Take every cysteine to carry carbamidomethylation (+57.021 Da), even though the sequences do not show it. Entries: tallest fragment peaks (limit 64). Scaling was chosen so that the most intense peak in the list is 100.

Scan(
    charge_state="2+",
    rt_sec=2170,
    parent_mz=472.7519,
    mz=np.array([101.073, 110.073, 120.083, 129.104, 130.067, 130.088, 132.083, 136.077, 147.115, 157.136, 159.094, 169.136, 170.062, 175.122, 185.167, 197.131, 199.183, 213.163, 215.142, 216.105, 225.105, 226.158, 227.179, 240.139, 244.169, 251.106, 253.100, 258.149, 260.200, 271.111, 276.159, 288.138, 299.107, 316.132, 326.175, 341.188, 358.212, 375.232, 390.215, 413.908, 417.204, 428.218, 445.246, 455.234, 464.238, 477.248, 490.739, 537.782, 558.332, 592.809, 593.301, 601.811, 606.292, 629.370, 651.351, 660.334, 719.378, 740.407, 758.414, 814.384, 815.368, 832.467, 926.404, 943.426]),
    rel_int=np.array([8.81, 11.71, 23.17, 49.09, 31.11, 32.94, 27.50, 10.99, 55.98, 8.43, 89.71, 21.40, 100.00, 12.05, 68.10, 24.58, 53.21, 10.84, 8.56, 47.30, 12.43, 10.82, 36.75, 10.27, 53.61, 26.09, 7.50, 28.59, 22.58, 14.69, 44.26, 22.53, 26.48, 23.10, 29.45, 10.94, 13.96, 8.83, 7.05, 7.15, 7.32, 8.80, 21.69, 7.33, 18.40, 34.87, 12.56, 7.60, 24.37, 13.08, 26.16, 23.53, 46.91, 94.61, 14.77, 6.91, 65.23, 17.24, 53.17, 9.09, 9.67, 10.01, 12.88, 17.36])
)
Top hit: WEALSNPK
Conf.: almost certain
Theoretical neutral mass: 943.4763 Da
Error: +13.7 ppm
Intensity explained: 36%
Bond coverage: 7 of 7
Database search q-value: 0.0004
Protein match: 6-phospho-beta-glucosidase (RAK27_03110, A0AAW9K2G9)
Protein positions: 47-54
Protein's organism: Carnobacterium maltaromaticum
Measured neutral mass: 943.489 Da
Residues whose order the peaks leave open: none
Explained peaks: 129.104 (y1-H2O+), 130.088 (y1-NH3+), 147.115 (y1+), 159.094 (imm W), 226.158 (y2-H2O+), 244.169 (y2+), 288.138 (a2+), 316.132 (b2+), 341.188 (y3-NH3+), 358.212 (y3+), 428.218 (y4-NH3+), 445.246 (y4+), 464.238 (p-NH3++), 558.332 (y5+), 629.370 (y6+), 740.407 (y7-H2O+), 758.414 (y7+)

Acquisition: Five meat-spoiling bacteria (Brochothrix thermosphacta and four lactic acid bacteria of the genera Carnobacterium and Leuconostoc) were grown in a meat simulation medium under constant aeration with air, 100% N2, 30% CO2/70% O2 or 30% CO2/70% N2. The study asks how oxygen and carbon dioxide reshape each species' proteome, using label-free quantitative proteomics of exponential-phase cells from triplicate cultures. Conditions of this sample: material: bacterial cells; medium: meat simulation medium; time: exponential growth phase. Proteins were cut into peptides with trypsin. Peptides were fragmented with HCD and the spectra were recorded on Q Exactive HF-X.